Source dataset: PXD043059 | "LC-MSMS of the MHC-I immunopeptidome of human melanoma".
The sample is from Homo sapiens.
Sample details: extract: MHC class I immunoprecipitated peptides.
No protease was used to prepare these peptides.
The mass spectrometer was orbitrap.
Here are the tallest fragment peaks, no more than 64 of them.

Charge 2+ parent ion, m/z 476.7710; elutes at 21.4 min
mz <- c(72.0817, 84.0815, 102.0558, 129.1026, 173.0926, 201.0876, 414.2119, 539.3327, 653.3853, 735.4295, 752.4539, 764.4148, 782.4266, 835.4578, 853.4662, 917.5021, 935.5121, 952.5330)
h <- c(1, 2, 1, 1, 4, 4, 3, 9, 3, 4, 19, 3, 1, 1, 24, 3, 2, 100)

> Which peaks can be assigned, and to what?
{"y5": 539.3327, "y7": 752.4539, "b2": 201.0876, "b4": 414.2119, "b7": 764.4148, "b8": 835.4578, "y7-NH3": 735.4295, "a2": 173.0926, "prec": 952.5330, "V immonium": 72.0817, "E immonium": 102.0558}

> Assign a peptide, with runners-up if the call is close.
AEGRPPRAV
How sure: 99%